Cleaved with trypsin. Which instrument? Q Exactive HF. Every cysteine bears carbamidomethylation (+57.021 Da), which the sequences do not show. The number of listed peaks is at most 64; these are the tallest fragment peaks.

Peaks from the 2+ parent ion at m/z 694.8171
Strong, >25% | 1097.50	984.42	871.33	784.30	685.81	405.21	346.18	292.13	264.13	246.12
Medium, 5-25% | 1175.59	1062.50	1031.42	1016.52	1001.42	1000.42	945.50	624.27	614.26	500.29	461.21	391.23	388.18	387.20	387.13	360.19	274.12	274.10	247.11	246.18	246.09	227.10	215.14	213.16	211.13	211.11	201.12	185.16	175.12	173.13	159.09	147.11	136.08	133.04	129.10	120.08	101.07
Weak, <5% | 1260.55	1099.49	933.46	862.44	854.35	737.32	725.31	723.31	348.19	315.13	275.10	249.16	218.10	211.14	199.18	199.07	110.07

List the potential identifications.
* QYLLSCYDNGR - almost certain, 99%

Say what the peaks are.
| m/z | ion |
|---|---|
| 101.07 | a1 |
| 133.04 | imm(C(cam)) |
| 136.08 | imm(Y) |
| 173.13 | internal LS-CO |
| 175.12 | y1 |
| 201.12 | internal LS |
| 264.13 | a2 |
| 274.12 | b2-H2O |
| 275.10 | b2-NH3 |
| 292.13 | b2 |
| 346.18 | y3 |
| 387.20 | b3-H2O |
| 388.18 | b3-NH3 |
| 405.21 | b3 |
| 461.21 | y4 |
| 500.29 | b4-H2O |
| 624.27 | y5 |
| 685.81 | precursor-H2O++ |
| 784.30 | y6 |
| 871.33 | y7 |
| 984.42 | y8 |
| 1097.50 | y9 |
| 1260.55 | y10 |

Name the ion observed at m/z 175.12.
m/z 175.12 is due to y1, that is, the last residue (R), charge 1+.